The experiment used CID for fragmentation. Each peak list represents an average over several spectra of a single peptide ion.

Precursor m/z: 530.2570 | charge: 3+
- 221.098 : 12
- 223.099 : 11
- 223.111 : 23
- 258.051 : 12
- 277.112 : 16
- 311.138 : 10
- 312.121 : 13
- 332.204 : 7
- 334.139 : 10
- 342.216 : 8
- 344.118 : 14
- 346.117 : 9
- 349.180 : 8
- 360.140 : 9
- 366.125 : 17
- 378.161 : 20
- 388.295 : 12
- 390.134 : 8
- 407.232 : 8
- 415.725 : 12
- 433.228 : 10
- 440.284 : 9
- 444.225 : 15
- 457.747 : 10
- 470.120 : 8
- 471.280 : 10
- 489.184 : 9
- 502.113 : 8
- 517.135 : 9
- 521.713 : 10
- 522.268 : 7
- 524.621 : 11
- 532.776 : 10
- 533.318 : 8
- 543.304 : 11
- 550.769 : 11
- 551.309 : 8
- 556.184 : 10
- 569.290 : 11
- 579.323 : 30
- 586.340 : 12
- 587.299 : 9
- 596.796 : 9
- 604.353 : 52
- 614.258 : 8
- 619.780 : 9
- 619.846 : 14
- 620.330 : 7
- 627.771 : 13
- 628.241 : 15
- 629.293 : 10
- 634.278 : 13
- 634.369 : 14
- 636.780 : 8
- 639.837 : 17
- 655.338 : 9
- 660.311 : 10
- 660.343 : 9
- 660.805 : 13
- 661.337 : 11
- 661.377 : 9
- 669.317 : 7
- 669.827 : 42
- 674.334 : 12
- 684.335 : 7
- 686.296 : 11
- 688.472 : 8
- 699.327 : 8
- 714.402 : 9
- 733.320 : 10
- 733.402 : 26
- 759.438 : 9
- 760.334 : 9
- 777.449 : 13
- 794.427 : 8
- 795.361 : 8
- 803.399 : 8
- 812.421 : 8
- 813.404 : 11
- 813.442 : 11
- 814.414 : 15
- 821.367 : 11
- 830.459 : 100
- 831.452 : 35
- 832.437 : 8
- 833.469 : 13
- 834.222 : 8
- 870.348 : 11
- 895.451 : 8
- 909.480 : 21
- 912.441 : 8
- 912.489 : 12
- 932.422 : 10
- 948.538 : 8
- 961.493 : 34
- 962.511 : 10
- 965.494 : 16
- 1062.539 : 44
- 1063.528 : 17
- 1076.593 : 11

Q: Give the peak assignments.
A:
mz,ion
223.111,a2
346.117,internal ESE
378.161,internal FET
388.295,y3
407.232,y7-NH3²⁺
415.725,y7²⁺
586.340,y5-H2O
587.299,y10-H2O²⁺
604.353,y5
628.241,b5
660.805,y11-H2O²⁺
661.337,y11-NH3²⁺
669.827,y11²⁺
733.402,y6
812.421,y7-H2O
813.442,y7-NH3
830.459,y7
831.452,y7 M+1
961.493,y8
962.511,y8 M+1
1062.539,y9
1063.528,y9 M+1

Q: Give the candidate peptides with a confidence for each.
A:
#1 SYFETMPESELKK, probability 99%

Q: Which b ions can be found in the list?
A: b5.

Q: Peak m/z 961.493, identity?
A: m/z 961.493 is assigned as y8, that is, the last 8 residues (MPESELKK), charge 1+.

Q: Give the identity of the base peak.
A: The annotation at m/z 830.459 is y7, which stands for the last 7 residues (PESELKK), charge 1+.

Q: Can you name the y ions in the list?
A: y3, y5, y6, y7, y8, y9 and y11.